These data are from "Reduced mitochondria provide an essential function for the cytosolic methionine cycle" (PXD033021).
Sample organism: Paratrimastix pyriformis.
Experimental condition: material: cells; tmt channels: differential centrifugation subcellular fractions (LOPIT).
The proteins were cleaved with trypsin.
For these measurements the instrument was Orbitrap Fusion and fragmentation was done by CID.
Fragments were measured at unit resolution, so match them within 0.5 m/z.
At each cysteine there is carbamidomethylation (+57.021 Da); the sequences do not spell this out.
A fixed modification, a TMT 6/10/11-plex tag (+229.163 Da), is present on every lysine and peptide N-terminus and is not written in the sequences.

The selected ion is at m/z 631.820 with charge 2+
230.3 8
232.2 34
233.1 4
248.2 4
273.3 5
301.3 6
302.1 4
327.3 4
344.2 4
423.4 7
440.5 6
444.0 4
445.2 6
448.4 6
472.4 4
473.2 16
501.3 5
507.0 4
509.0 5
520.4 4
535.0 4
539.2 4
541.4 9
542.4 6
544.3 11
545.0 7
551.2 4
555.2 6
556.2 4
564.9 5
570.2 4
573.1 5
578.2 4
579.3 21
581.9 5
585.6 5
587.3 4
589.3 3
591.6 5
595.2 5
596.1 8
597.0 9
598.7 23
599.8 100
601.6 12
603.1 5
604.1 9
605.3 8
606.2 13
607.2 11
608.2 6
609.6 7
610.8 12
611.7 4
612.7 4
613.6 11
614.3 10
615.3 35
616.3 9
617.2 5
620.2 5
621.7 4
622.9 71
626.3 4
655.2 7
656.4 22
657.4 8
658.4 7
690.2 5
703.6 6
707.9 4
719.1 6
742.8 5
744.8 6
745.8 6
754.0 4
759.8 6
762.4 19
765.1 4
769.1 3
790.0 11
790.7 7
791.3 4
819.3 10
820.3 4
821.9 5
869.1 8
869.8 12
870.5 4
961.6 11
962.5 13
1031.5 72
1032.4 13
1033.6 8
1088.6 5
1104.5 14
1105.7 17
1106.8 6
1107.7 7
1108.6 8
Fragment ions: {"y2 +GR": 232.2, "y5 +GPD": 501.3, "b1 +N": 344.2, "b2 +E": 473.2, "b3 +A": 544.3, "b4 +A": 615.3, "b5 +F": 762.4, "b6 +G": 819.3, "b8 +PD": 1031.5, "b9 +G": 1088.6, "a2": 445.2, "a4": 587.3, "prec-H2O++": 622.9, "b4 isotope": 616.3, "b6 isotope": 820.3, "b8 isotope": 1032.4}
Ranking:
1. NEAAFGPDGR - 0.99
Chemical formula: C51[13C]4H84N15[15N]O18 | Calculated monoisotopic mass: 1261.6254 Da | Intensity explained: 32% | Backbone bonds with an ion: 8 of 9 | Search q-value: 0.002 | From protein: Uncharacterized protein (PAPYR_1760, A0ABQ8USZ1) | Residues: 1165-1174 | Order not fixed by the main ion series: P7-D8